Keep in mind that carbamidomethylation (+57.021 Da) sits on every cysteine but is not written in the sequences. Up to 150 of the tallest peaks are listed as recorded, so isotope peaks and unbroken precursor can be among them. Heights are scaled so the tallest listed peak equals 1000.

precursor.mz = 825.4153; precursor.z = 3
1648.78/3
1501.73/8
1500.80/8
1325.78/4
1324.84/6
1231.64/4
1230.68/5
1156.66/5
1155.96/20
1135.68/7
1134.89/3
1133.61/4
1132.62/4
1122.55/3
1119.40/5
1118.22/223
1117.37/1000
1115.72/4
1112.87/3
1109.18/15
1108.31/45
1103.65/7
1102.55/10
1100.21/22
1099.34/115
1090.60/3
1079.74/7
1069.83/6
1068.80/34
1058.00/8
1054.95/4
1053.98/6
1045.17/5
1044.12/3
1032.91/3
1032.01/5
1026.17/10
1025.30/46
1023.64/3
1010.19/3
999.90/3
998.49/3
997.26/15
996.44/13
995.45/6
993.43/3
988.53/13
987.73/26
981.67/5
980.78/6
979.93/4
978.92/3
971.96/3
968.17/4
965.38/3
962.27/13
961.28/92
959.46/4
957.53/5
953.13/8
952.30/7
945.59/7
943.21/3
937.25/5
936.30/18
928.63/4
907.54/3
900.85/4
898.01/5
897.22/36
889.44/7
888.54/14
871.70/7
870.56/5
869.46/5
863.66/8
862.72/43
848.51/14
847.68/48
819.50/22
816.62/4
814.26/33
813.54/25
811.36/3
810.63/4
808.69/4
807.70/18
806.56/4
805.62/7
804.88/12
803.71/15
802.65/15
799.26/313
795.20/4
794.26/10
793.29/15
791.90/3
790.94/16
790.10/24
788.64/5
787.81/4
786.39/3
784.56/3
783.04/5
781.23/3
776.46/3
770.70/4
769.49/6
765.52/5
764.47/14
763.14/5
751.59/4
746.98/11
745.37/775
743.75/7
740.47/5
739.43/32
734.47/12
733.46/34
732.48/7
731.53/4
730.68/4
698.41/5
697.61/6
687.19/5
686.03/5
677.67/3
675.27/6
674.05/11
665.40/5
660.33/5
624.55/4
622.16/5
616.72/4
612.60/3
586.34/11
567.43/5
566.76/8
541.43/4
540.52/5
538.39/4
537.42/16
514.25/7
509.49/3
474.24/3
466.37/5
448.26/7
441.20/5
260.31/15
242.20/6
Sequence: QLPSGAQVSFLVDHFDFPNDIK, very high, 99%
Molecular formula: C114H168N28O34; Precursor neutral mass: 2473.224 Da
Ions assigned: 1117.37 = y20++, 745.37 = y20+++, 1099.34 = b20-H2O++, 961.28 = y16++, 847.68 = y14++, 1025.30 = y18++, 897.22 = y15++, 1068.80 = y19++, 733.46 = y6, 814.26 = b15++, 819.50 = precursor-H2O+++, 734.47 = y6 iso1

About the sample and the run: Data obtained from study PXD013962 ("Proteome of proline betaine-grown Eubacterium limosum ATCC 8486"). The material is from Eubacterium limosum. Experimental condition: strain: ATCC 8486; material: cells; medium: defined medium with 50 mM proline betaine; treatment: growth substrate proline betaine. Proteins were cut into peptides with trypsin. The spectra were recorded on Orbitrap Fusion. Fragment tolerance: 0.5 m/z.